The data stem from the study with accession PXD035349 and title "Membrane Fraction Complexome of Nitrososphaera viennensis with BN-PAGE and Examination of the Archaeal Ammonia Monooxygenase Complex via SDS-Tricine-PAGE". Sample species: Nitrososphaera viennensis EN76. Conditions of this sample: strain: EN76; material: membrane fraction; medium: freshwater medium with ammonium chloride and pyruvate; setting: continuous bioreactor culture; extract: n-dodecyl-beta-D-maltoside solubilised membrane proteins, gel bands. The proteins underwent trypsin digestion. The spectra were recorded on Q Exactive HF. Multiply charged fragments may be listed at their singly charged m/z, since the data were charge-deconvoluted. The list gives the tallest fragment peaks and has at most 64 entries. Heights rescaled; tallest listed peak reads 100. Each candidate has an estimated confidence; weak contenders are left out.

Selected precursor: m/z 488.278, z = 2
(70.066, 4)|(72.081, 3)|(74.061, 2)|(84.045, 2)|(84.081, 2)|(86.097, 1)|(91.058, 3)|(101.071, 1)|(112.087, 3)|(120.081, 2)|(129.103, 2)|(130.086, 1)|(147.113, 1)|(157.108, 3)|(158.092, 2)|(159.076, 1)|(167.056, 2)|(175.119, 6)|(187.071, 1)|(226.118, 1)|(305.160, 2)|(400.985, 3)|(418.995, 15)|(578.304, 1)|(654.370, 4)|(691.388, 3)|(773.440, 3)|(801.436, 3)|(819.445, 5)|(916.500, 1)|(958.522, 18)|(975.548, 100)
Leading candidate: RQIAGQFR (90%)
Mods: none | Intensity explained: 69% | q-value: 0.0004 | From protein: Putative ferredoxin (NVIE_000890, A0A060HFW9) | Residues: 131-138 | Observed mass: 974.541 Da | Residues the ladder does not order: A4-Q6
Assignments:
  975.548 prec
  175.119 y1
  819.445 y7
  654.370 b6
  691.388 y6
  157.108 y1-18
  773.440 a7
  801.436 b7
  112.087 imm. R-17
  120.081 imm. F
  158.092 y1-17
  84.045 imm. Q-17
  305.160 y2-17
  578.304 y5
  86.097 imm. L/I
  101.071 imm. Q